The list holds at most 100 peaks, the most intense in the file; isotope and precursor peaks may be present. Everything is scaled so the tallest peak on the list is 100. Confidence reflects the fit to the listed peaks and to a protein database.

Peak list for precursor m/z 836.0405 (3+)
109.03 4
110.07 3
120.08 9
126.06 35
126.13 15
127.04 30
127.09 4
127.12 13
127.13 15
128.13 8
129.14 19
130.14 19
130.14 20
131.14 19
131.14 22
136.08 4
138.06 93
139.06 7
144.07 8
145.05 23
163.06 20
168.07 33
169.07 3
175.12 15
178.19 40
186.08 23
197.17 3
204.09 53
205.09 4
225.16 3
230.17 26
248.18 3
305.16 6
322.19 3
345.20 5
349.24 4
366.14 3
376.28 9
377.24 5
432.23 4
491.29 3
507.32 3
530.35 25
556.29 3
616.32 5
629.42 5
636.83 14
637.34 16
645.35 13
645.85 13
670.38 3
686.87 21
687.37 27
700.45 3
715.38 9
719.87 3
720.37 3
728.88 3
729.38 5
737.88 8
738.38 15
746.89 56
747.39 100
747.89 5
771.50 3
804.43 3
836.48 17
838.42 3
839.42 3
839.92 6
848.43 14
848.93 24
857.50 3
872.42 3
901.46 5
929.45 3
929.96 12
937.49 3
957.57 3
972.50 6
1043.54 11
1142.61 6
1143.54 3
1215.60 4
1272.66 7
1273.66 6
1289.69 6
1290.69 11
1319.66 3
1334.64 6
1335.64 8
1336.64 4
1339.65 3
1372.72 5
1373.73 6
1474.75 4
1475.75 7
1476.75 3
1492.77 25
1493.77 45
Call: [TMT6plex]-FN[Glycan:HexNAc2Hex5]GSVSFFR (fairly high, 90%)
Modifications: a TMT 6/10/11-plex tag on the N-terminus and an N-glycan of composition HexNAc2Hex5 on N2; Formula: C104[13C]4H165N16[15N]O50; Share of listed intensity explained: 55%; Backbone bonds with an ion: 5 of 8; Protein's organism: Homo sapiens
Peak identities: 175.12 y1, 322.19 y2, 556.29 y4, 377.24 b1, 491.29 b2, 305.16 y2-NH3, 349.24 a1, 138.06 oxonium HexNAc fragment, 144.07 oxonium HexNAc fragment, 168.07 oxonium HexNAc-2H2O, 186.08 oxonium HexNAc-H2O, 204.09 oxonium HexNAc, 366.14 oxonium HexHexNAc, 645.35 Y0++, 746.89 Y1++, 848.43 Y2++, 929.45 Y3++, 1289.69 Y0, 1492.77 Y1, 120.08 immonium F, 230.17 whole tag, 126.13 reporter, 127.12 reporter, 127.13 reporter, 128.13 reporter, 129.14 reporter, 130.14 reporter, 130.14 reporter, 131.14 reporter, 131.14 reporter, 139.06 oxonium HexNAc fragment iso1, 169.07 oxonium HexNAc-2H2O iso1, 205.09 oxonium HexNAc iso1, 645.85 Y0++ iso1, 747.39 Y1++ iso1, 747.89 Y1++ iso2, 848.93 Y2++ iso1

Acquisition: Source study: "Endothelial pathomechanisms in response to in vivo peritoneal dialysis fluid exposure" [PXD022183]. The sample was obtained from Homo sapiens. Proteolysis: trypsin. Setup: Q Exactive, HCD.